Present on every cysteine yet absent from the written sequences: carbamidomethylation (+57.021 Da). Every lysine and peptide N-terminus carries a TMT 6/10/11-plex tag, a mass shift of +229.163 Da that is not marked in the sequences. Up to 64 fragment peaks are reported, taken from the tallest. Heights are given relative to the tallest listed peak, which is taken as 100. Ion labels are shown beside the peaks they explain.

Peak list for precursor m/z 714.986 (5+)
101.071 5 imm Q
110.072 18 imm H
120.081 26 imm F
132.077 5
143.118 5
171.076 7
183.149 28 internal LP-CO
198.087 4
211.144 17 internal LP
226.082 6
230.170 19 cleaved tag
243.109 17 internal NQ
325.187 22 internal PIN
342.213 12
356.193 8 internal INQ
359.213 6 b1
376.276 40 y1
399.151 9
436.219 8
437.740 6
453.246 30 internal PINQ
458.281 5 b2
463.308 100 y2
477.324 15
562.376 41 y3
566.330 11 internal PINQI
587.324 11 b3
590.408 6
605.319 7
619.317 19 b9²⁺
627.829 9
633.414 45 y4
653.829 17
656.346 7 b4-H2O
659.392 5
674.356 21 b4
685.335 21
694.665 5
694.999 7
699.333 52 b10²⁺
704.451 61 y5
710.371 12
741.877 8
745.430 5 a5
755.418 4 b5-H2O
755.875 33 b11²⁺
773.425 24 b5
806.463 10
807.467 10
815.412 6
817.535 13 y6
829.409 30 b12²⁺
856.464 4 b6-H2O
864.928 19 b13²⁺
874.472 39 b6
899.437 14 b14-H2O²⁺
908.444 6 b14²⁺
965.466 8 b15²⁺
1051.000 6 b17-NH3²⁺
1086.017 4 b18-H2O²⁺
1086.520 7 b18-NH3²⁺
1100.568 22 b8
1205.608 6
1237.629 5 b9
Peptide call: EVESVTPEHCIFASNTSALPINQIAAVSK
Match confidence: 0.99
Could also be: n/a
Formula: C151[13C]8H258N38[15N]2O50S
Explained intensity: 81%
Cleavages seen: 20 of 28
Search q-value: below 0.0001
Precursor neutral mass: 3569.894 Da
Stretches of unproven order: P7-E8, T16-Q23

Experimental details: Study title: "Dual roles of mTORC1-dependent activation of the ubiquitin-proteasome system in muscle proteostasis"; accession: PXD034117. Sample origin: Mus musculus. Experimental condition: material: skeletal muscle. The protease here was trypsin. Mass spectrometer: Q Exactive HF.